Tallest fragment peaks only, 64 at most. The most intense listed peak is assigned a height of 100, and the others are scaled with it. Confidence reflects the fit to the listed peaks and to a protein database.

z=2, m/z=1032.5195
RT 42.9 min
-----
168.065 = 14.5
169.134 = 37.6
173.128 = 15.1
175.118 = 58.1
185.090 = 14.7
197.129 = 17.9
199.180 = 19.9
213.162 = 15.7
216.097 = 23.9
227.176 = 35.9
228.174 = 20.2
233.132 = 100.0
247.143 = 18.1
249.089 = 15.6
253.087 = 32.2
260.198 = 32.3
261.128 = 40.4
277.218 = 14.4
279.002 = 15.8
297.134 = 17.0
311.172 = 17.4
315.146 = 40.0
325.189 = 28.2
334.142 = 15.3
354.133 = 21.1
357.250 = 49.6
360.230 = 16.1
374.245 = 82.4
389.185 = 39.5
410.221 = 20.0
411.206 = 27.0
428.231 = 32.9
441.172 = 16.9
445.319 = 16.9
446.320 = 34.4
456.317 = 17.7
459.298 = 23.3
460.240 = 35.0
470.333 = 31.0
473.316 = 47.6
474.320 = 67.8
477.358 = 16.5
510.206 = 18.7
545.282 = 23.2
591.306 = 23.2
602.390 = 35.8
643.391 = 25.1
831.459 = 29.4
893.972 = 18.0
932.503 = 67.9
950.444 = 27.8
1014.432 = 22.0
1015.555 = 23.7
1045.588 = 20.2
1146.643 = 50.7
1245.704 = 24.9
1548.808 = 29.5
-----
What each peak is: 260.198 -> y2; 474.320 -> y4; 602.390 -> y6; 831.459 -> y8; 932.503 -> y9; 1045.588 -> y10; 1146.643 -> y11; 1245.704 -> y12; 261.128 -> b2; 389.185 -> b3; 456.317 -> y4-H2O; 197.129 -> b2-CH4SO; 325.189 -> b3-CH4SO; 233.132 -> a2
Possible identities:
1) M(ox)IQSGNGDVTITNDGATILK, confident
Mods: oxidation on M1 | Calculated monoisotopic mass: 2063.0205 Da | Precursor mass error: +1.9 ppm | Explained intensity: 34% | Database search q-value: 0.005 | Observed mass: 2063.024 Da

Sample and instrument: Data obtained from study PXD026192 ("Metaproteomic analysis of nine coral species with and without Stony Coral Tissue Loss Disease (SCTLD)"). Experimental condition: organism: Meandrina meandrites; material: coral nubbin (tissue with skeleton). Digest: trypsin. The instrument in this experiment was Orbitrap Fusion Lumos.